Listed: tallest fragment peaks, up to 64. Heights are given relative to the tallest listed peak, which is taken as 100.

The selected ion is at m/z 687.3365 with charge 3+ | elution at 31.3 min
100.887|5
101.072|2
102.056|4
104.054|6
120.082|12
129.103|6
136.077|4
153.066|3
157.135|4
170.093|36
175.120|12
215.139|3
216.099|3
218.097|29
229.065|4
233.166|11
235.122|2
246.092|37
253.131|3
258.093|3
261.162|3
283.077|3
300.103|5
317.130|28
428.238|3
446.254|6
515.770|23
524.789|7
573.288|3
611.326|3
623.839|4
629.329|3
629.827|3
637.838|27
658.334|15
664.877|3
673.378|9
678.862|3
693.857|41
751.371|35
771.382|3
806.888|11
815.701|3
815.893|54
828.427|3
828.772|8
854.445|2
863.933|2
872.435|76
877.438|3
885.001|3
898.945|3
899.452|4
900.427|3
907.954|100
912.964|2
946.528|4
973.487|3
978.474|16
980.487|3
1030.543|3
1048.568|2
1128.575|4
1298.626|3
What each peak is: [(175.120, "y1 +R"), (446.254, "y3 +RD"), (1030.543, "y8"), (515.770, "y8 2+"), (573.288, "y9 2+ +D"), (629.827, "y10 2+ +L"), (658.334, "y11 2+ +G"), (693.857, "y12 2+ +A"), (751.371, "y13 2+ +D"), (815.893, "y14 2+ +E"), (872.435, "y15 2+ +L"), (907.954, "y16 2+ +A"), (246.092, "b2 +NM"), (317.130, "b3 +A"), (428.238, "y3-H2O"), (771.382, "y6-NH3"), (900.427, "y7-NH3"), (806.888, "y14-H2O 2+"), (898.945, "y16-H2O 2+"), (229.065, "b2-NH3"), (300.103, "b3-NH3"), (218.097, "a2"), (101.072, "immonium Q"), (102.056, "immonium E"), (104.054, "immonium M"), (899.452, "y16-H2O 2+ isotope")]
Interpretation: NMALEDAGLDLEQVDRDR
Estimated probability: 90%
Other candidates: none
Mods: none
Error: +11.5 ppm
Matched intensity: 70%
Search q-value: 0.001
From protein: 3-oxoacyl-[acyl-carrier-protein] synthase 2 (SAMN02745219_01232, A0A1M6EKQ5)
Position in protein: 82-99
Precursor neutral mass: 2058.988 Da

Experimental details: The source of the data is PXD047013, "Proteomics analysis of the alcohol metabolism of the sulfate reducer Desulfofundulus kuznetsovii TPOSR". Sample from Desulfofundulus sp. TPOSR. Recorded for this sample: strain: TPOSR (DSM 110707); genome: GCF_011393055.1; material: cells; treatment: methanol (20 mM) as electron donor; time: mid-exponential phase. The digestion used trypsin. Mass spectrometer Orbitrap Exploris 480, fragmentation HCD.